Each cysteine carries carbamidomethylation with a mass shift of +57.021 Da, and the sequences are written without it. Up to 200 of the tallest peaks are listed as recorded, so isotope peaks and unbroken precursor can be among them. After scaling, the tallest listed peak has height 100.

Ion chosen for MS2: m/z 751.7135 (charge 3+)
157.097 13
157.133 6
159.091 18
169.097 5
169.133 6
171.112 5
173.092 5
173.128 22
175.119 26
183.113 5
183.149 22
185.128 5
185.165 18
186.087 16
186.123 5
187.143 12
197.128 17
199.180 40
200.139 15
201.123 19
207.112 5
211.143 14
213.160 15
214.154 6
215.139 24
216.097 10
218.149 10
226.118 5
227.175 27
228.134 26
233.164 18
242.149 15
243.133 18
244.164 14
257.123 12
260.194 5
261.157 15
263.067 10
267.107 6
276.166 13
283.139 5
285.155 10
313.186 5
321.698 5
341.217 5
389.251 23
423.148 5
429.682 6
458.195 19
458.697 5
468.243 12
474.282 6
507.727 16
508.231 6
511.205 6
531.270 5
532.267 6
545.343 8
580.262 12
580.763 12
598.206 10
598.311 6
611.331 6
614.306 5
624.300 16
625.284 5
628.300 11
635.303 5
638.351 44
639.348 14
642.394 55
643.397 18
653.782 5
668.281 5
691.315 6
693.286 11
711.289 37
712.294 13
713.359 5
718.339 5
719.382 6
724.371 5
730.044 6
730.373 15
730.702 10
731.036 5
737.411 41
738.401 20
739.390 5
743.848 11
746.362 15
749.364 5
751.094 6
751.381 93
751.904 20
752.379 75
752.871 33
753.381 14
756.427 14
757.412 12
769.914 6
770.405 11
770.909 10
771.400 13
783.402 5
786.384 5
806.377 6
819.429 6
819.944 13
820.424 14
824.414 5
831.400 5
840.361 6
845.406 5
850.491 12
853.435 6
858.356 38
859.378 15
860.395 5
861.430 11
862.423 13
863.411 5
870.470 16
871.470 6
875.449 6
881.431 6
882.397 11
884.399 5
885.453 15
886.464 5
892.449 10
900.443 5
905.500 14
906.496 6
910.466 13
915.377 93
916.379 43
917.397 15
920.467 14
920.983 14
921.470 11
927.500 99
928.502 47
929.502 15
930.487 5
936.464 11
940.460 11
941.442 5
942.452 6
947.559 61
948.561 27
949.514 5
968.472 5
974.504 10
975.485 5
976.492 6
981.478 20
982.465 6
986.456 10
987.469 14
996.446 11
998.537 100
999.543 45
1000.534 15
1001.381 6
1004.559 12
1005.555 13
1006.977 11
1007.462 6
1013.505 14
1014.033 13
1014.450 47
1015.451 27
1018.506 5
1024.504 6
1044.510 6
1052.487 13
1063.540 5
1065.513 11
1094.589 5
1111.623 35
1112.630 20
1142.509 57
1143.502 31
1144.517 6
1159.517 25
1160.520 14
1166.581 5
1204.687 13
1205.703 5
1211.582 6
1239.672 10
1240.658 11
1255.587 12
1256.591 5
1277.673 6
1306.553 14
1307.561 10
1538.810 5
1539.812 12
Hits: {"HESEDLFGVQIAGNNPGVLTR": "99%"}
Modified residues: none
Chemical formula: C97H153N29O33
Mass error: +0.0 ppm
Explained intensity: 45%
Cleavages seen: 16 of 20
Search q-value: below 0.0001
Source protein: tRNA-dihydrouridine(47) synthase [NAD(P)(+)] (A0A7M7Q619)
Residues: 341-361
Species: Nasonia vitripennis
Measured neutral mass: 2252.119 Da
Fragment matches: 175.12 y1, 276.17 y2, 389.25 y3, 545.34 y5, 642.39 y6, 321.70 y6++, 756.43 y7, 870.47 y8, 927.50 y9, 998.54 y10, 1111.62 y11, 1239.67 y12, 267.11 b2, 598.21 b5, 711.29 b6, 858.36 b7, 429.68 b7++, 915.38 b8, 458.20 b8++, 1014.45 b9, 507.73 b9++, 1142.51 b10, 1255.59 b11, 628.30 b11++, 749.36 b14++, 806.38 b15++, 186.12 y3-H2O++, 313.19 y6-NH3++, 853.44 y8-NH3, 910.47 y9-NH3, 1094.59 y11-NH3, 611.33 y12-H2O++, 819.94 y16-NH3++, 693.29 b6-H2O, 840.36 b7-H2O, 996.45 b9-H2O, 986.46 a9, 157.10 internal-GV, 157.13 internal-IA-CO, 185.13 internal-IA, 185.17 internal-VL-CO, 187.14 internal-LT-CO, 197.13 internal-LT-H2O, 200.14 internal-VQ-CO, 213.16 internal-VL, 214.15 internal-QI-CO, 215.14 internal-LT, 228.13 internal-VQ, 233.16 internal-LF-CO, 242.15 internal-QI, 261.16 internal-LF, 285.16 internal-GVQ, 341.22 internal-VQI, 458.70 b8++ iso1, 508.23 b9++ iso1, 643.40 y6 iso1, 712.29 b6 iso1, 871.47 y8 iso1, 916.38 b8 iso1, 928.50 y9 iso1, 929.50 y9 iso2, 999.54 y10 iso1, 1015.45 b9 iso1, 1112.63 y11 iso1, 1256.59 b11 iso1

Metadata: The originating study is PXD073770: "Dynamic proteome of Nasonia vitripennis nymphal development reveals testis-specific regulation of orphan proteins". Sample organism: Nasonia vitripennis. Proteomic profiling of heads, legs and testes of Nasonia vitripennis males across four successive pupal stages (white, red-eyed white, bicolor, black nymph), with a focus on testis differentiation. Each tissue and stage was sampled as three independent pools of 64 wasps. Digestion: trypsin. MS instrument: Q Exactive HF.